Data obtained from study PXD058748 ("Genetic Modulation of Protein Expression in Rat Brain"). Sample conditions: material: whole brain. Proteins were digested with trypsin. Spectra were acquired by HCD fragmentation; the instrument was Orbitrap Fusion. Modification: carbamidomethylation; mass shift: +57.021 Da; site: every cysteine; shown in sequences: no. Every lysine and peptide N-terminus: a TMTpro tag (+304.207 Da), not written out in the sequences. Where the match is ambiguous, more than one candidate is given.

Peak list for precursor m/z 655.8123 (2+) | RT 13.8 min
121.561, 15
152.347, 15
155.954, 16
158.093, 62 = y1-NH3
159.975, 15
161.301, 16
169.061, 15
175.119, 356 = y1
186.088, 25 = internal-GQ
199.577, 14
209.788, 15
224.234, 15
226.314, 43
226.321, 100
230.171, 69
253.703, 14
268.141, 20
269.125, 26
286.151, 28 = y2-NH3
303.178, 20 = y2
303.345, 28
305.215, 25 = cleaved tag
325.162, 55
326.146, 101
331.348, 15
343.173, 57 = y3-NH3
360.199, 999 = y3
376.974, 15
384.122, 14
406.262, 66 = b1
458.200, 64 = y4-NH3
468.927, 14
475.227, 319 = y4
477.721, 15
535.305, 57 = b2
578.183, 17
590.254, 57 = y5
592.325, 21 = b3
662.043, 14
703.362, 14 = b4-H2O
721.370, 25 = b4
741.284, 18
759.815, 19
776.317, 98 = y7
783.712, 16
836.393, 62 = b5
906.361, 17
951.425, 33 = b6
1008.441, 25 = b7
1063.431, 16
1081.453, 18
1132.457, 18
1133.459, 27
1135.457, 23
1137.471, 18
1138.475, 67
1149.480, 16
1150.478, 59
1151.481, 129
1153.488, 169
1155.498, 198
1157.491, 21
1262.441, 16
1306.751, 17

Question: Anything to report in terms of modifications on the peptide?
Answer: Modifications to report: none.

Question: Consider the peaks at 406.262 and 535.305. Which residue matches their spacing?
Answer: The gap comes to 129.043. The residue that fits is glutamate (E), residue mass 129.043.

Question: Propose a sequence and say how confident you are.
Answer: TEGEDDGQR
Conf.: 99%
Other contenders: none close